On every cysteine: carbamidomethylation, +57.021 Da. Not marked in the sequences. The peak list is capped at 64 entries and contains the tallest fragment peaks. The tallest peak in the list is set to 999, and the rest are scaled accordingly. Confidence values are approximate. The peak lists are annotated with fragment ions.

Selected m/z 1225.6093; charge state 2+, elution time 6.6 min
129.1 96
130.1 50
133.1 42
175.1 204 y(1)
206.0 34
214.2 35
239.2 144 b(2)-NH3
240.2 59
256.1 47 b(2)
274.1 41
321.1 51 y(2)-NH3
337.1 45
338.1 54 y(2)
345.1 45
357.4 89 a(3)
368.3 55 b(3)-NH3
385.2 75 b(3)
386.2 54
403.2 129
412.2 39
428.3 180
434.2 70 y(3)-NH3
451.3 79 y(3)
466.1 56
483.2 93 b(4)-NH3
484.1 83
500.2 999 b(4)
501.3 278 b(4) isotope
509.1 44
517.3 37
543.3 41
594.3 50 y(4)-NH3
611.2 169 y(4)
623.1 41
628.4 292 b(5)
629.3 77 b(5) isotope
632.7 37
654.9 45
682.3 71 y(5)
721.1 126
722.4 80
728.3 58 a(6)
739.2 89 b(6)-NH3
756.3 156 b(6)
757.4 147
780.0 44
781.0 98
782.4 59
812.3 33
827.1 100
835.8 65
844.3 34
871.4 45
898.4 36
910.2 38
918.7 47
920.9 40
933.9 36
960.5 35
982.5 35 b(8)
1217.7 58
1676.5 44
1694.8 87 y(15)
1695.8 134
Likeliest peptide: VREDKQPEQATTSAQVACLYR
Estimated confidence: 99%
Elemental formula: C102H168N32O36S
Calculated mass: 2449.2020 Da
Precursor error: +0.8 ppm
Share of listed intensity explained: 57%
Bond coverage: 11 of 20
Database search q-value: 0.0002
Residues whose order the peaks leave open: V1-R2, P7-E8, Q9-V16

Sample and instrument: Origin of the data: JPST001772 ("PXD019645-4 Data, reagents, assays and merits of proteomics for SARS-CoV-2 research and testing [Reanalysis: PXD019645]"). For digestion, trypsin was used. Source instrument: Orbitrap Fusion Lumos. MS2 resolution: low (0.5 m/z tolerance).